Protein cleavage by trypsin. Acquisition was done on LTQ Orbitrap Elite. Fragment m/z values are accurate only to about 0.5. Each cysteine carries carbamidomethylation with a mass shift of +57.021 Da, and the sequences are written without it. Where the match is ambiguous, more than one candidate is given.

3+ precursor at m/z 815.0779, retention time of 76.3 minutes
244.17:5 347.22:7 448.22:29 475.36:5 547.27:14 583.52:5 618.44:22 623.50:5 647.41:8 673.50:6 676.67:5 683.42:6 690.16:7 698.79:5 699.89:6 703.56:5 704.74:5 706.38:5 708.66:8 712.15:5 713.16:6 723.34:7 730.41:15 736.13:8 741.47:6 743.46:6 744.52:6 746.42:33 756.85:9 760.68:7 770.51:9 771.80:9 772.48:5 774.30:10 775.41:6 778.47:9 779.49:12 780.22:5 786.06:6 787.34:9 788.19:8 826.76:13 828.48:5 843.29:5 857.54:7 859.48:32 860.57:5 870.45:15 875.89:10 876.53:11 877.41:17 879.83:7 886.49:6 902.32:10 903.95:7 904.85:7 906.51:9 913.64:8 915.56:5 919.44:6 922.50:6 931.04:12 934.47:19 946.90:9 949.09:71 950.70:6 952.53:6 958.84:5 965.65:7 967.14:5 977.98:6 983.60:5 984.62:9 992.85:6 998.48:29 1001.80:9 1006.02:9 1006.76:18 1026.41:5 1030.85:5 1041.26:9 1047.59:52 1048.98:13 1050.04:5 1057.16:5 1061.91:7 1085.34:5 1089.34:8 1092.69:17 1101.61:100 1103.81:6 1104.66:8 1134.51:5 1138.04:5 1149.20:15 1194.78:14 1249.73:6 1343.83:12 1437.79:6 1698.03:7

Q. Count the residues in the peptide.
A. 21 residues long.

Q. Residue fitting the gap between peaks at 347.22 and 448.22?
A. Difference 101.00, in line with threonine (T) (residue mass 101.05).

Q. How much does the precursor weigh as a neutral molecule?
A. Neutral mass: 2442.212 Da; formula: (m/z − 1.00728) × 3.

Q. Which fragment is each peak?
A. 1101.61: y_19++, 949.09: b_16++, 1047.59: b_9, 746.42: y_7, 859.48: y_8, 998.48: b_17++, 448.22: y_4, 618.44: y_6, 934.47: b_8, 1006.76: y_9, 1092.69: y_19-H2O++, 877.41: b_7, 1149.20: b_20++, 730.41: b_6, 547.27: y_5, 1048.98: b_18++, 931.04: y_16++, 906.51: a_8, 1104.66: b_19-H2O++, 913.64: b_15++, 347.22: y_3, 857.54: y_15++, 1249.73: y_11, 1437.79: b_12, 860.57: y_8 iso1

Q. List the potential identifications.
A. IQPDEFFGIFDQFLQAVTEAK, confident, 99%

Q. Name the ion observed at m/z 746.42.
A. m/z 746.42 corresponds to y_7, i.e. the last 7 residues (QAVTEAK), charge 1+.

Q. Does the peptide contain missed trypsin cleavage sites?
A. Missed cleavages: none.

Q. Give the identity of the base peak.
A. Ion: y_19++. m/z: 1101.61. Corresponds to the last 19 residues (PDEFFGIFDQFLQAVTEAK), charge 2+.

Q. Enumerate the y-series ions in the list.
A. y3, y4, y5, y6, y7, y8, y9, y11, y15, y16 and y19.